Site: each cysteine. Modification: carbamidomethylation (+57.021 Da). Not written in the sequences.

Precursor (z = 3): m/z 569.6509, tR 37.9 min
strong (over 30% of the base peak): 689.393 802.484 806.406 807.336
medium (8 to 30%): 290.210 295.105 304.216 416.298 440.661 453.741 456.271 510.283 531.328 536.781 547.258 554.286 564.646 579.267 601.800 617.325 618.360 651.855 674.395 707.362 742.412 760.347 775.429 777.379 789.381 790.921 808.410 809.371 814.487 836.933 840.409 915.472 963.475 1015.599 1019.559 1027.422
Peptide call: KLYGTENVIASDIRK
Probability correct: 99%
Observed mass: 1705.931 Da
Fragment matches:
* 416.30 = y(3)
* 531.33 = y(4)
* 536.78 = b(10)-NH3^2+
* 618.36 = y(5)
* 651.86 = y(12)^2+
* 689.39 = y(6)
* 789.38 = b(7)-NH3
* 802.48 = y(7)
* 806.41 = b(7)
* 1015.60 = y(9)

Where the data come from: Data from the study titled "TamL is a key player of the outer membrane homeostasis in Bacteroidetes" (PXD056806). Species: Flavobacterium johnsoniae. Sample details: medium: CYE medium. Proteolytic enzyme: trypsin. Analysis was carried out on timsTOF Pro.